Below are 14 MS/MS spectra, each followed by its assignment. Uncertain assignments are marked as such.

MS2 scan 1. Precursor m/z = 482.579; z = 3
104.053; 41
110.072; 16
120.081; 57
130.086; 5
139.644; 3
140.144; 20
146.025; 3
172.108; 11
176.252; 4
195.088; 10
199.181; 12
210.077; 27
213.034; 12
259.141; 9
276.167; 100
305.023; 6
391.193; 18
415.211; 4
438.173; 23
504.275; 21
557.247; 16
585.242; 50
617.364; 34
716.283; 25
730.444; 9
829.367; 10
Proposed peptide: HGENFMILLDSR[Methyl]
Certainty: 0.90
Modifications: methylation on R12
Formula: C63H100N18O19S
Neutral mass: 1444.715 Da
Peak identities:
| m/z | ion |
|---|---|
| 276.167 | y2 +SR[Methyl] |
| 391.193 | y3 +D |
| 504.275 | y4 +L |
| 617.364 | y5 +L |
| 730.444 | y6 +I |
| 195.088 | b2 +HG |
| 438.173 | b4 +EN |
| 585.242 | b5 +F |
| 716.283 | b6 +M |
| 829.367 | b7 +I |
| 172.108 | y1-NH3 |
| 259.141 | y2-NH3 |
| 557.247 | a5 |
| 104.053 | Imm-M |
| 110.072 | Imm-H |
| 120.081 | Imm-F |

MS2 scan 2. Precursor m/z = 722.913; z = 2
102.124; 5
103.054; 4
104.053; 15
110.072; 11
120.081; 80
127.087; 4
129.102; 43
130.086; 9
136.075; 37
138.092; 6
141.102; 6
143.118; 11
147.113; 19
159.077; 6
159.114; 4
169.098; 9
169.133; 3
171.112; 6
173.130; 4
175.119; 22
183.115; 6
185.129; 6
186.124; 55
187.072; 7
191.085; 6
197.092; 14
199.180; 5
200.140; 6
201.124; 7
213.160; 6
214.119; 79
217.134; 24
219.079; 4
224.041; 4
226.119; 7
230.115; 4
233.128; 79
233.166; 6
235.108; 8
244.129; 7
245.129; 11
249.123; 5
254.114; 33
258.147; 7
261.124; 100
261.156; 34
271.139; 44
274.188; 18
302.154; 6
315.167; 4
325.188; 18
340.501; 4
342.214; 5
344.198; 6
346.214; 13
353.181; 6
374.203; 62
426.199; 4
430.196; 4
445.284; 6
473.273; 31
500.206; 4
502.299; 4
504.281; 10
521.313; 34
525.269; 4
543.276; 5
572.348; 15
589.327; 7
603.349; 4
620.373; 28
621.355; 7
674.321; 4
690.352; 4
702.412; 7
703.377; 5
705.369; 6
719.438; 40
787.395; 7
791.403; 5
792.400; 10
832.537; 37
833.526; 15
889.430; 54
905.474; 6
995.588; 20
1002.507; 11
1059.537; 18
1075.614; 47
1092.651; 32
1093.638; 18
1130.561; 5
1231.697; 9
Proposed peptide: none found
Neutral mass: 1443.811 Da

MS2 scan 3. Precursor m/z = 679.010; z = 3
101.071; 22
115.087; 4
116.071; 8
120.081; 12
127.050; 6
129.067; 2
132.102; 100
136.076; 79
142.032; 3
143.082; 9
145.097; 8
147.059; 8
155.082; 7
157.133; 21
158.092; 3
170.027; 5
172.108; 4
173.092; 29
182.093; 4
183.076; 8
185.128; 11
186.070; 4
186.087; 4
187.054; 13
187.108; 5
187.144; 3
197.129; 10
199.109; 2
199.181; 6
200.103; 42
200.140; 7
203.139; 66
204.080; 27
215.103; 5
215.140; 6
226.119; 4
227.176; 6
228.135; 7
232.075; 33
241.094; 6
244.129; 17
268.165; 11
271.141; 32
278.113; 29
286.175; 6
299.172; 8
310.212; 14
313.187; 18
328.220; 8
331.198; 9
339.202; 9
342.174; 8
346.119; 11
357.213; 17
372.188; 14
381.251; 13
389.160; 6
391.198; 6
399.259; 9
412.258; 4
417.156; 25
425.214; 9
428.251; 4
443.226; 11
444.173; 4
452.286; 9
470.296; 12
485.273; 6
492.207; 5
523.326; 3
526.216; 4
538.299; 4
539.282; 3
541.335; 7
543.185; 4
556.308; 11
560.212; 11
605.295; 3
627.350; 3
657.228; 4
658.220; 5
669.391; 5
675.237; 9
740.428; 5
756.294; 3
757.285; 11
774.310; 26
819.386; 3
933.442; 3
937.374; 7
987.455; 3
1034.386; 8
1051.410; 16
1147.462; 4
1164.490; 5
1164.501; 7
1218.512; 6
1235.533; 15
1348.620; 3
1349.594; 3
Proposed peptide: GC[+71.0371]NAE[+14.0157]DVYNLALITAAQAL
Certainty: 0.40
Neutral mass: 2034.008 Da
Peak identities:
| m/z | ion |
|---|---|
| 132.102 | y1 +L |
| 203.139 | y2 +A |
| 331.198 | y3 +Q |
| 232.075 | b2 +GC[+71.0371] |
| 346.119 | b3 +N |
| 417.156 | b4 +A |
| 560.212 | b5 +E[+14.0157] |
| 675.237 | b6 +D |
| 774.310 | b7 +V |
| 937.374 | b8 +Y |
| 1051.410 | b9 +N |
| 1164.501 | b10 +L |
| 1235.533 | b11 +A |
| 1348.620 | b12 +L |
| 185.128 | y2-H2O |
| 313.187 | y3-H2O |
| 556.308 | y6-H2O |
| 669.391 | y7-H2O |
| 543.185 | b5-NH3 |
| 657.228 | b6-H2O |
| 658.220 | b6-NH3 |
| 756.294 | b7-H2O |
| 757.285 | b7-NH3 |
| 1034.386 | b9-NH3 |
| 1218.512 | b11-NH3 |
| 204.080 | a2 |
| 389.160 | a4 |
| 115.087 | internal AA-CO |
| 143.082 | internal AA |
| 145.097 | internal TA-CO |
| 155.082 | internal TA-H2O |
| 158.092 | internal NA-CO |
| 172.108 | internal AQ-CO |
| 173.092 | internal TA |
| 186.087 | internal NA |
| 187.108 | internal AE[+14.0157]-CO |
| 187.144 | internal IT-CO |
| 197.129 | internal IT-H2O |
| 199.181 | internal LI-CO |
| 200.103 | internal AQ |
| 200.140 | internal NL-CO |
| 215.103 | internal AE[+14.0157] |
| 215.140 | internal IT |
| 226.119 | internal TAA-H2O |
| 227.176 | internal LI |
| 228.135 | internal NL |
| 244.129 | internal TAA |
| 268.165 | internal ITA-H2O |
| 271.141 | internal AAQ |
| 278.113 | internal YN |
| 286.175 | internal ITA |
| 299.172 | internal NLA |
| 310.212 | internal LIT-H2O |
| 328.220 | internal LIT |
| 342.174 | internal AAQA |
| 357.213 | internal ITAA |
| 372.188 | internal TAAQ |
| 391.198 | internal YNL |
| 399.259 | internal ALIT |
| 412.258 | internal NLAL |
| 444.173 | internal NAE[+14.0157]D |
| 492.207 | internal DVYN |
| 101.071 | Imm-Q |
| 136.076 | Imm-Y |

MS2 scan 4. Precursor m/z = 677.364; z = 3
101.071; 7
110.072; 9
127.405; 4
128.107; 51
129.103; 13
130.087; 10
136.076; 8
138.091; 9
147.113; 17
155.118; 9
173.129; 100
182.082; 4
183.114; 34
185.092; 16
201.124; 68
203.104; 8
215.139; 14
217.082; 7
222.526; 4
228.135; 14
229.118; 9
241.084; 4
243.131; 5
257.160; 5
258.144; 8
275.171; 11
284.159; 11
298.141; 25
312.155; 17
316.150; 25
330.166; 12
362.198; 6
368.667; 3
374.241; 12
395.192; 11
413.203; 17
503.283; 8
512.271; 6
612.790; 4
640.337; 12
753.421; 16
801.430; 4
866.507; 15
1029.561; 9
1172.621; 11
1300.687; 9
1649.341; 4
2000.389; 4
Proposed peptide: VTDLTTVQE[Methyl]YLLHEVQK
Certainty: 0.90
Modifications: methylation on E9
Formula: C91H148N22O30
Neutral mass: 2029.070 Da
Peak identities:
| m/z | ion |
|---|---|
| 147.113 | y1 +K |
| 275.171 | y2 +Q |
| 138.091 | y2^2+ |
| 374.241 | y3 +V |
| 503.283 | y4 +E |
| 640.337 | y5 +H |
| 753.421 | y6 +L |
| 866.507 | y7 +L |
| 1029.561 | y8 +Y |
| 1172.621 | y9 +E[Methyl] |
| 1300.687 | y10 +Q |
| 801.430 | y13^2+ +TTV |
| 201.124 | b2 +VT |
| 316.150 | b3 +D |
| 129.103 | y1-H2O |
| 130.087 | y1-NH3 |
| 257.160 | y2-H2O |
| 258.144 | y2-NH3 |
| 183.114 | b2-H2O |
| 298.141 | b3-H2O |
| 512.271 | b5-H2O |
| 173.129 | a2 |
| 185.092 | internal TT-H2O |
| 203.104 | internal TT |
| 215.139 | internal LT |
| 217.082 | internal TD |
| 228.135 | internal VQ |
| 229.118 | internal DL |
| 312.155 | internal TDL-H2O |
| 330.166 | internal TDL |
| 101.071 | Imm-Q |
| 110.072 | Imm-H |
| 136.076 | Imm-Y |

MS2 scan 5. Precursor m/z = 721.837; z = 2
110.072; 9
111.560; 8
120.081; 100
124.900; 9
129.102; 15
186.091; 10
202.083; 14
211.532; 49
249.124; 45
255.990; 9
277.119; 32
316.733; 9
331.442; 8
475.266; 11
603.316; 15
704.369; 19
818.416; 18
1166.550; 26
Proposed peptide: FESNFNTQATNR[Methyl]
Certainty: 0.35
Neutral mass: 1441.659 Da
Peak identities:
| m/z | ion |
|---|---|
| 475.266 | y4 |
| 603.316 | y5 +Q |
| 704.369 | y6 +T |
| 818.416 | y7 +N |
| 1166.550 | y10 +SNF |
| 277.119 | b2 +FE |
| 249.124 | a2 |
| 202.083 | internal SN |
| 120.081 | Imm-F |

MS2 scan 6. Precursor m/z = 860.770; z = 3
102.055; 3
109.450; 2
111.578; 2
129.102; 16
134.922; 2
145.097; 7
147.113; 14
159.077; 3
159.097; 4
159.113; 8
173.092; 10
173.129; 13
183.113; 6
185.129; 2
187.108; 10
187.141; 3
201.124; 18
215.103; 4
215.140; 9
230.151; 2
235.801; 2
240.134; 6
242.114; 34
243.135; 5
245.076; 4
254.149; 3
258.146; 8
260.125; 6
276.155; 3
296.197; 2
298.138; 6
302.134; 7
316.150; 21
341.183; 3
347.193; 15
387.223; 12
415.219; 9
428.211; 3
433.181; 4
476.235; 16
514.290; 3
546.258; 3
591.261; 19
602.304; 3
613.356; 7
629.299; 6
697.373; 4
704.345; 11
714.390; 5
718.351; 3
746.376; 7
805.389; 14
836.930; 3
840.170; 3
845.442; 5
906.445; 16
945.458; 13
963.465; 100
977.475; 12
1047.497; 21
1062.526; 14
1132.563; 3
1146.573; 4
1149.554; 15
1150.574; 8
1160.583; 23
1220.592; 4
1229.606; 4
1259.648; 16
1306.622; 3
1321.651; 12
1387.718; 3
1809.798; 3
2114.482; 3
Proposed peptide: ISDVMTKEE[Methyl]LVTASVGTTLDEAEK
Certainty: 0.45
Lower-ranked matches: ISDVMTKE[Methyl]ELVTASVGTTLDEAEK (0.45)
Neutral mass: 2579.288 Da
Peak identities under the best match:
| m/z | ion |
|---|---|
| 147.113 | y1 +K |
| 276.155 | y2 +E |
| 347.193 | y3 +A |
| 476.235 | y4 +E |
| 591.261 | y5 +D |
| 704.345 | y6 +L |
| 805.389 | y7 +T |
| 906.445 | y8 +T |
| 963.465 | y9 +G |
| 1062.526 | y10 +V |
| 1149.554 | y11 +S |
| 1220.592 | y12 +A |
| 1321.651 | y13 +T |
| 201.124 | b2 +IS |
| 316.150 | b3 +D |
| 415.219 | b4 +V |
| 546.258 | b5 +M |
| 1047.497 | b9 |
| 1160.583 | b10 +L |
| 1259.648 | b11 +V |
| 129.102 | y1-H2O |
| 258.146 | y2-H2O |
| 945.458 | y9-H2O |
| 183.113 | b2-H2O |
| 298.138 | b3-H2O |
| 629.299 | b6-H2O |
| 173.129 | a2 |
| 387.223 | a4 |
| 145.097 | internal TA-CO |
| 159.077 | internal AS |
| 159.113 | internal SV-CO |
| 173.092 | internal TA |
| 187.108 | internal SV |
| 215.103 | internal DV |
| 215.140 | internal TL |
| 230.151 | internal TK |
| 242.114 | internal TAS-H2O |
| 245.076 | internal DE |
| 260.125 | internal TAS |
| 302.134 | internal SDV |
| 514.290 | internal KEE[Methyl]L |
| 102.055 | Imm-E |

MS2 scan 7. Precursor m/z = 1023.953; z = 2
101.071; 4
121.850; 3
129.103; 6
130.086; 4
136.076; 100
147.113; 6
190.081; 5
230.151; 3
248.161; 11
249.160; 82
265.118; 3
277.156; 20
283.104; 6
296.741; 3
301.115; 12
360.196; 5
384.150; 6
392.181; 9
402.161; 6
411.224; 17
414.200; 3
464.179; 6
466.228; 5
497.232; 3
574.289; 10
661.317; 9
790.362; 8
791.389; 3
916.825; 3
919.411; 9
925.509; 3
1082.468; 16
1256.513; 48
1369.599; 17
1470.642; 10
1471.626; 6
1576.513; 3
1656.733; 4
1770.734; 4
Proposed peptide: YIN[+0.9840]GQTLC[+71.0371]YEESYYTK
Certainty: 0.90
Neutral mass: 2045.891 Da
Peak identities:
| m/z | ion |
|---|---|
| 147.113 | y1 +K |
| 248.161 | y2 +T |
| 411.224 | y3 +Y |
| 574.289 | y4 +Y |
| 661.317 | y5 +S |
| 790.362 | y6 +E |
| 919.411 | y7 +E |
| 1082.468 | y8 +Y |
| 1256.513 | y9 +C[+71.0371] |
| 1369.599 | y10 +L |
| 1470.642 | y11 +T |
| 1770.734 | y14 +N[+0.9840]GQ |
| 277.156 | b2 +YI |
| 392.181 | b3 +N[+0.9840] |
| 791.389 | b7 |
| 129.103 | y1-H2O |
| 130.086 | y1-NH3 |
| 230.151 | y2-H2O |
| 249.160 | a2 |
| 265.118 | internal YT |
| 301.115 | internal N[+0.9840]GQ |
| 402.161 | internal N[+0.9840]GQT |
| 414.200 | internal IN[+0.9840]GQ |
| 101.071 | Imm-Q |
| 136.076 | Imm-Y |

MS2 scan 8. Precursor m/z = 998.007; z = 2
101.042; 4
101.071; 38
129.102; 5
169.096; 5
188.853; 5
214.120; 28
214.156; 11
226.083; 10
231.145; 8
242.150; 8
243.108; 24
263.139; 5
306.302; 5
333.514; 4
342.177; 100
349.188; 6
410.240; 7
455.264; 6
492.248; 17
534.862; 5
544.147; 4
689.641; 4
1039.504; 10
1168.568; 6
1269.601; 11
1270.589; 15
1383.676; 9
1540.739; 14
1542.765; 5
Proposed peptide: VNQIGTLTETFDAIE[Methyl]MAK
Certainty: 0.40
Neutral mass: 1993.999 Da
Peak identities:
| m/z | ion |
|---|---|
| 349.188 | y3 +MAK |
| 492.248 | y4 +E[Methyl] |
| 1039.504 | y9 |
| 1168.568 | y10 +E |
| 1269.601 | y11 +T |
| 1540.739 | y14 +GTL |
| 214.120 | b2 +VN |
| 342.177 | b3 +Q |
| 455.264 | b4 +I |
| 129.102 | y1-H2O |
| 214.156 | internal QI-CO |
| 242.150 | internal QI |
| 243.108 | internal NQ |
| 101.071 | Imm-Q |

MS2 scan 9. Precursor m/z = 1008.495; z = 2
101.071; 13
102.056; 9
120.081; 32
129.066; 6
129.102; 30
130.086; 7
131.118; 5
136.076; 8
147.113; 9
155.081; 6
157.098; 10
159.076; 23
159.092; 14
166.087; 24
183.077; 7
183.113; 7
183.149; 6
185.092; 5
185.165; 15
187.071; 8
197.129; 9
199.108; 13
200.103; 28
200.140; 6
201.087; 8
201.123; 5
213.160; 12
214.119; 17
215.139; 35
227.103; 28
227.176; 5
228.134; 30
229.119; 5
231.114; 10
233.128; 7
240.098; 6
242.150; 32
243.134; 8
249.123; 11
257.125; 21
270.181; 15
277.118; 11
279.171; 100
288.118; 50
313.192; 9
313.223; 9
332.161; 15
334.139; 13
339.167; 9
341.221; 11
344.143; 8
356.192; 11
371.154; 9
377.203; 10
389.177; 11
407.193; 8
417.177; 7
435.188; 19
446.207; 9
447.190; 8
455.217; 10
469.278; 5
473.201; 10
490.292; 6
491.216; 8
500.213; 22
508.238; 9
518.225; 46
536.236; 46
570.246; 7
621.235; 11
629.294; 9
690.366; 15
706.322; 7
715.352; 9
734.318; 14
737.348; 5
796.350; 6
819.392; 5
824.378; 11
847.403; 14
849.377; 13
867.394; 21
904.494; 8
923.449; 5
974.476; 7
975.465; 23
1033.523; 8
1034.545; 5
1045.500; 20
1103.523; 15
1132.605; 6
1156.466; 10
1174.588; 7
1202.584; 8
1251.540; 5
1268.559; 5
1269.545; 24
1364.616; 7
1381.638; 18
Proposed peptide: TGEFTPYAN[+0.9840]C[+71.0371]ILQAGVLF
Certainty: 0.80
Neutral mass: 2014.975 Da
Peak identities:
| m/z | ion |
|---|---|
| 166.087 | y1 +F |
| 279.171 | y2 +L |
| 159.076 | b2 +TG |
| 288.118 | b3 +E |
| 435.188 | b4 +F |
| 536.236 | b5 +T |
| 796.350 | b7 +PY |
| 867.394 | b8 +A |
| 1156.466 | b10 +N[+0.9840]C[+71.0371] |
| 1269.545 | b11 +I |
| 417.177 | b4-H2O |
| 518.225 | b5-H2O |
| 849.377 | b8-H2O |
| 1251.540 | b11-H2O |
| 1364.616 | b12-H2O |
| 407.193 | a4 |
| 508.238 | a5 |
| 228.134 | internal AGV |
| 257.125 | internal QAG |
| 270.181 | internal GVL |
| 332.161 | internal PYA |
| 334.139 | internal GEF |
| 341.221 | internal AGVL |
| 356.192 | internal QAGV |
| 447.190 | internal PYAN[+0.9840] |
| 621.235 | internal PYAN[+0.9840]C[+71.0371] |
| 734.318 | internal PYAN[+0.9840]C[+71.0371]I |
| 101.071 | Imm-Q |
| 102.056 | Imm-E |
| 120.081 | Imm-F |
| 136.076 | Imm-Y |

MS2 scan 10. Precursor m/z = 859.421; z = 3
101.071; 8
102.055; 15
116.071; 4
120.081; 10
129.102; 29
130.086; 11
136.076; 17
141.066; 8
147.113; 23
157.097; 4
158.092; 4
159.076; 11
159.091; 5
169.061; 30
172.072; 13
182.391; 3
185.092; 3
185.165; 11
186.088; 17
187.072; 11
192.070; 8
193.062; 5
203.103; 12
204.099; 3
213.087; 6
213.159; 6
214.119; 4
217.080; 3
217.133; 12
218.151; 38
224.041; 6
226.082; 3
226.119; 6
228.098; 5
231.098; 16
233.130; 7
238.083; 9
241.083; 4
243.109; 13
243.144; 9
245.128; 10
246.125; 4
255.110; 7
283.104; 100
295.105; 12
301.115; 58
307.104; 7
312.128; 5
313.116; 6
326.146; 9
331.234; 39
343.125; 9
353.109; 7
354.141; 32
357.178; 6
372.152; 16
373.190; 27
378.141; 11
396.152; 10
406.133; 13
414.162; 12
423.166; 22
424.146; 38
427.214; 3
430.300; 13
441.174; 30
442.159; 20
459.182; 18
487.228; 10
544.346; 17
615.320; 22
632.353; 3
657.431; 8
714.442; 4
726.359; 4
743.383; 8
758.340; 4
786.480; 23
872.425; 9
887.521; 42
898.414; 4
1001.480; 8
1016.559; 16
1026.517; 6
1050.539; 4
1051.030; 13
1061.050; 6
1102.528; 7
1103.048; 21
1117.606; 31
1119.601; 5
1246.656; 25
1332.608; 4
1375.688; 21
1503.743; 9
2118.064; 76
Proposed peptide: none found
Neutral mass: 2575.241 Da

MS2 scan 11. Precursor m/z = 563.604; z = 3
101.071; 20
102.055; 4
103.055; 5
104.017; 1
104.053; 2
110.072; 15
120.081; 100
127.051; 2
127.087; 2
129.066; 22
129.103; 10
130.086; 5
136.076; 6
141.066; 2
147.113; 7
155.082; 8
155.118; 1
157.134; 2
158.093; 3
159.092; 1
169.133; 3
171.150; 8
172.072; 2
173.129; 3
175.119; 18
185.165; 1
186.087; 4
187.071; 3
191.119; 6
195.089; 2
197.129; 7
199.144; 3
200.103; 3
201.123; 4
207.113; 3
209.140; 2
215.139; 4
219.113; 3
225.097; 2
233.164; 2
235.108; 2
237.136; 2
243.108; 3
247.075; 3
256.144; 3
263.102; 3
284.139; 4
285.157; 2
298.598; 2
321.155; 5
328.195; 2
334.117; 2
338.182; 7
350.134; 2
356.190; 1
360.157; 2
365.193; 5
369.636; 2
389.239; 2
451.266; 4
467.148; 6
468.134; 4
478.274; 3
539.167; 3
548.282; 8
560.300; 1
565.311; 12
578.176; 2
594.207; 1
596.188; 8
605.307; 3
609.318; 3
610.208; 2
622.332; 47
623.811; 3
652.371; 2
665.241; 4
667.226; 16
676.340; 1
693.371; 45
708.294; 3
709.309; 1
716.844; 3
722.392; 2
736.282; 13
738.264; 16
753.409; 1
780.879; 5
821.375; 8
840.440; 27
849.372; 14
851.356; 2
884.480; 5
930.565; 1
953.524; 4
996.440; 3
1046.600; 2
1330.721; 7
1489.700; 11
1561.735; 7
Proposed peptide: GAAGGEEAALFAGNLYR, carrying a sodium ion in place of a proton (+21.982 Da) at an undetermined site
Certainty: 0.90
Neutral mass: 1687.790 Da
Peak identities:
| m/z | ion |
|---|---|
| 175.119 | y1 +R |
| 338.182 | y2 +Y |
| 451.266 | y3 +L |
| 565.311 | y4 +N |
| 622.332 | y5 +G |
| 693.371 | y6 +A |
| 840.440 | y7 +F |
| 953.524 | y8 +L |
| 623.811 | y11^2+ +E[Cation:Na]AA |
| 716.844 | y13^2+ +GE |
| 1489.700 | y14 +G |
| 780.879 | y15^2+ +A |
| 129.066 | b2 +GA |
| 200.103 | b3 +A |
| 594.207 | b7 |
| 665.241 | b8 +A |
| 736.282 | b9 +A |
| 849.372 | b10 +L |
| 996.440 | b11 +F |
| 158.093 | y1-NH3 |
| 321.155 | y2-NH3 |
| 548.282 | y4-NH3 |
| 605.307 | y5-NH3 |
| 676.340 | y6-NH3 |
| 101.071 | a2 |
| 708.294 | a9 |
| 821.375 | a10 |
| 172.072 | internal GN |
| 186.087 | internal AGG |
| 187.071 | internal GE |
| 191.119 | internal FA-CO |
| 219.113 | internal FA |
| 243.108 | internal AGN |
| 285.157 | internal GNL |
| 356.190 | internal AGNL |
| 102.055 | Imm-E |
| 120.081 | Imm-F |
| 136.076 | Imm-Y |

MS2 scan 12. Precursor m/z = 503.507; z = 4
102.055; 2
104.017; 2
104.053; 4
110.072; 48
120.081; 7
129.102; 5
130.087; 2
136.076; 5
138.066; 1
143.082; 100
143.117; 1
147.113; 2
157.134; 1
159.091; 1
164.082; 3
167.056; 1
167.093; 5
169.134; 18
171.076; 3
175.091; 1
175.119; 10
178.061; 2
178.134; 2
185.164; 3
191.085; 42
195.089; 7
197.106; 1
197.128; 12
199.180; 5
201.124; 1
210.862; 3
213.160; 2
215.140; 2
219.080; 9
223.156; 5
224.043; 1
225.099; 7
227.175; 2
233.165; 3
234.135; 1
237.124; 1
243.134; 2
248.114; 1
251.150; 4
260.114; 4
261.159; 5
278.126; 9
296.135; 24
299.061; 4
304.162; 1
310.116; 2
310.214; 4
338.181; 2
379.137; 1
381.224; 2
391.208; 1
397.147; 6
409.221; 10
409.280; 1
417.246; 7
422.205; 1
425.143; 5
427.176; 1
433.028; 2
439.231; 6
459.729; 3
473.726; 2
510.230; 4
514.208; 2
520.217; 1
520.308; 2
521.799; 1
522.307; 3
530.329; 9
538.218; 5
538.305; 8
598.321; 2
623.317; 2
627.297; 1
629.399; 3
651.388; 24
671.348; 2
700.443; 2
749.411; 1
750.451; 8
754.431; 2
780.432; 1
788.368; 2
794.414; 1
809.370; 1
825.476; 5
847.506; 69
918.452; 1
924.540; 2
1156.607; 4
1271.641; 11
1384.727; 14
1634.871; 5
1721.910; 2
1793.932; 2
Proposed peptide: SMASHILN[Deamidated]DGHPVLVYTR
Certainty: 0.95
Modifications: deamidation on N8
Formula: C88H139N25O27S
Neutral mass: 2009.999 Da
Peak identities:
| m/z | ion |
|---|---|
| 175.119 | y1 +R |
| 439.231 | y3 +YT |
| 538.305 | y4 +V |
| 651.388 | y5 +L |
| 750.451 | y6 +V |
| 847.506 | y7 +P |
| 1156.607 | y10 +DGH |
| 1271.641 | y11 +N[Deamidated] |
| 1384.727 | y12 +L |
| 749.411 | y13^2+ +I |
| 1634.871 | y14 +H |
| 1721.910 | y15 +S |
| 598.321 | y16^3+ +A |
| 219.080 | b2 +SM |
| 514.208 | b5 +ASH |
| 627.297 | b6 +I |
| 422.205 | y3-NH3 |
| 191.085 | a2 |
| 167.093 | internal GH-CO |
| 169.134 | internal PV-CO |
| 185.164 | internal VL-CO |
| 195.089 | internal GH |
| 197.128 | internal PV |
| 199.180 | internal IL-CO |
| 213.160 | internal VL |
| 223.156 | internal HI-CO |
| 225.099 | internal SH |
| 227.175 | internal IL |
| 251.150 | internal HI |
| 278.126 | internal ASH-H2O |
| 296.135 | internal ASH |
| 310.116 | internal DGH |
| 310.214 | internal PVL |
| 338.181 | internal SHI |
| 391.208 | internal GHPV |
| 409.221 | internal ASHI |
| 409.280 | internal PVLV |
| 425.143 | internal N[Deamidated]DGH |
| 427.176 | internal MASH |
| 104.053 | Imm-M |
| 110.072 | Imm-H |
| 136.076 | Imm-Y |

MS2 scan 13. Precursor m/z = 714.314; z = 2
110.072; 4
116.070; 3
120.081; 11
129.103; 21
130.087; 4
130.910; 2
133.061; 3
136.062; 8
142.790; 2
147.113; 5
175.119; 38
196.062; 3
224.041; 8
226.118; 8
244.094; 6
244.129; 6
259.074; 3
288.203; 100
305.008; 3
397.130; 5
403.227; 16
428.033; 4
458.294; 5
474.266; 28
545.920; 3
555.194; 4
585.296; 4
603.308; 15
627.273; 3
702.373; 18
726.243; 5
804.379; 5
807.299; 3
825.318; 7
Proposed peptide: DKEDDVVEADIR, carrying an aluminium ion in place of three protons (+23.958 Da) at an undetermined site
Certainty: 0.90
Neutral mass: 1426.613 Da
Peak identities:
| m/z | ion |
|---|---|
| 175.119 | y1 +R |
| 288.203 | y2 +I |
| 403.227 | y3 +D |
| 474.266 | y4 +A |
| 603.308 | y5 +E |
| 702.373 | y6 +V |
| 244.129 | b2 +DK |
| 397.130 | b3 +E[Cation:Al] |
| 726.243 | b6 +DDV |
| 825.318 | b7 +V |
| 585.296 | y5-H2O |
| 226.118 | b2-H2O |
| 807.299 | b7-H2O |

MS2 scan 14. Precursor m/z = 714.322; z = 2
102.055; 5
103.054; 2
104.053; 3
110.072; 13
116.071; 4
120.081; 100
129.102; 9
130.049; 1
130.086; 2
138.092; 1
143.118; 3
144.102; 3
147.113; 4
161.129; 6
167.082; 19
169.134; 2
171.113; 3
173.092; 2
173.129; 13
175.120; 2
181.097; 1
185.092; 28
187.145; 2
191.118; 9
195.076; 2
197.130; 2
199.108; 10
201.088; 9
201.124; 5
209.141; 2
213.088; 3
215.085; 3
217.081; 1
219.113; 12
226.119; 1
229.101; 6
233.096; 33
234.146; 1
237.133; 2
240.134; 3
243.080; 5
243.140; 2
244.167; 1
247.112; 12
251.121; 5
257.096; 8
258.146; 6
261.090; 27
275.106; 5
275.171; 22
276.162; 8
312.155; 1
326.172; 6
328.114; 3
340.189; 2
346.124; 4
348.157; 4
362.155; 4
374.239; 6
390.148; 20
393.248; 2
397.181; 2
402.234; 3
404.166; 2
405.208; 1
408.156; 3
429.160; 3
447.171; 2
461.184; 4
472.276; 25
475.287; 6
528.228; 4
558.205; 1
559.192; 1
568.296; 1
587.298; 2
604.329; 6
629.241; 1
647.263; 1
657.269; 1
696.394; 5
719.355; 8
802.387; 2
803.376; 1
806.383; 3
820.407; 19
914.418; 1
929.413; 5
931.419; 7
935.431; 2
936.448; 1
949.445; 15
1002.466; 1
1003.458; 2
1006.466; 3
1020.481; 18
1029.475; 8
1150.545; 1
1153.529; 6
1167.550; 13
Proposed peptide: no confident match
Neutral mass: 1426.629 Da

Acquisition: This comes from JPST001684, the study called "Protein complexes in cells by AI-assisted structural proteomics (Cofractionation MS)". The sample was prepared from Bacillus subtilis subsp. subtilis str. 168. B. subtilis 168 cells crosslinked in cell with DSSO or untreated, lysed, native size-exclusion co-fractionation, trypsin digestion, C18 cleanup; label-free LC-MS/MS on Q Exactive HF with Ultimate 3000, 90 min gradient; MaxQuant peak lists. The peptides result from digestion with trypsin.